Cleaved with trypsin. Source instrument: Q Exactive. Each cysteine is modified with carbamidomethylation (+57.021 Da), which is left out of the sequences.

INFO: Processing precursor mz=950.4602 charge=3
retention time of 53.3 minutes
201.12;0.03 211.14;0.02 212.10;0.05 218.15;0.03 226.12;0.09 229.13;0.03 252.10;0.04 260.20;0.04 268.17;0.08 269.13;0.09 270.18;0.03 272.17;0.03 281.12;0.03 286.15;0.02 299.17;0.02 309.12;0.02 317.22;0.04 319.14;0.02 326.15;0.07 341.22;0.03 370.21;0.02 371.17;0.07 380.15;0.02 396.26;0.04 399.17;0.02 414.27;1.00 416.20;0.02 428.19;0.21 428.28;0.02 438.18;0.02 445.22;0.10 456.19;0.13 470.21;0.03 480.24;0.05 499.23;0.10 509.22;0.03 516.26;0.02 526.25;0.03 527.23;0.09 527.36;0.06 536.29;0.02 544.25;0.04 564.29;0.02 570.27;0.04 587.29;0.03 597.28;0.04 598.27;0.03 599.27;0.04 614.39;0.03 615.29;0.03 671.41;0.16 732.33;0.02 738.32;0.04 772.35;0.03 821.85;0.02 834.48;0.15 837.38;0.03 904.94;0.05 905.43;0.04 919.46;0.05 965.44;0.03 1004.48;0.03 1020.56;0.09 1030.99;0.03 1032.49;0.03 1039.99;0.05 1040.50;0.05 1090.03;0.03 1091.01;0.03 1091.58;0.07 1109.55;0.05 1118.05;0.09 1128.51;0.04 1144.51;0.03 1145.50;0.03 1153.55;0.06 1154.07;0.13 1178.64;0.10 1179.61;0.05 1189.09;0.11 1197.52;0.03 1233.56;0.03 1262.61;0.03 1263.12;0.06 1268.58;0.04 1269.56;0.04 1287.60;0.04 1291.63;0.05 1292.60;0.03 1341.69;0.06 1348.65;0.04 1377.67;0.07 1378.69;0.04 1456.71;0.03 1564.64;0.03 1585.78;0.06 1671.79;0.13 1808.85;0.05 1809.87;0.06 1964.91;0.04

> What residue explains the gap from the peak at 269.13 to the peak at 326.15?
With a residue mass of 57.02, glycine (G) matches the gap of 57.02.

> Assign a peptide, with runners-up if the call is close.
GPNGFAAGVAAQHSQDYSAWYGSIPGLK
Confidence: 99%
Other contenders: none close

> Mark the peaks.
y2 260.20 | y3 317.22 | y4 414.27 | y5 527.36 | y6 614.39 | y7 671.41 | y8 834.48 | y9 1020.56 | y10 1091.58 | y11 1178.64 | y12 1341.69 | y13 1456.71 | y15 1671.79 | y16 1808.85 | y16^2 904.94 | y18^2 1004.48 | y19^2 1039.99 | y21^2 1118.05 | y22^2 1153.55 | y23^2 1189.09 | y24^2 1262.61 | b3 269.13 | b4 326.15 | b6 544.25 | b7 615.29 | y4-H2O 396.26 | y19-H2O^2 1030.99 | y21-NH3^2 1109.55 | b3-NH3 252.10 | b4-NH3 309.12 | b5-NH3 456.19 | b6-H2O 526.25 | b6-NH3 527.23 | b7-H2O 597.28 | b7-NH3 598.27 | a6 516.26 | a7 587.29 | internal-SI 201.12 | internal-IP 211.14 | internal-PN 212.10 | internal-IPG 268.17 | internal-AAGV 299.17 | internal-NGF 319.14 | internal-VAAQ 370.21 | internal-PNGF 416.20 | y24^2+i 1263.12

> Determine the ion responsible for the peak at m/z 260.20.
mz=260.20; ion=y2; description=the last 2 residues (LK), charge 1+